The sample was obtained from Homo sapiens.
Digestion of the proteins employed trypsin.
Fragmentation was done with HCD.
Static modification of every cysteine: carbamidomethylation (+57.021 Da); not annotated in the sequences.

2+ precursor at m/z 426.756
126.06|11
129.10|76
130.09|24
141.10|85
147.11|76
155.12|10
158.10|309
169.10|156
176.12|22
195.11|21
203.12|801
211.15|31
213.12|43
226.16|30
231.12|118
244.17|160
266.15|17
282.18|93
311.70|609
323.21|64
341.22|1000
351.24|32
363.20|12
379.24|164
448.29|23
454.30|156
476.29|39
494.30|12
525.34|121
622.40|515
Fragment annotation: 129.10 y1-H2O, 130.09 y1-NH3, 141.10 PA-CO internal, 147.11 y1, 169.10 PA internal, 195.11 PP internal, 203.12 a2, 211.15 LP internal, 226.16 y2-H2O, 231.12 b2, 244.17 y2, 282.18 PAL internal, 311.70 y6++, 323.21 y3-H2O, 341.22 y3, 379.24 PALP internal, 454.30 y4, 476.29 PALPP internal, 525.34 y5, 622.40 y6
ID: MVPALPPK (99%)
Formula: C40H69N9O9S | Backbone bonds with an ion: 6 of 7 | Residues whose order the peaks leave open: M1-V2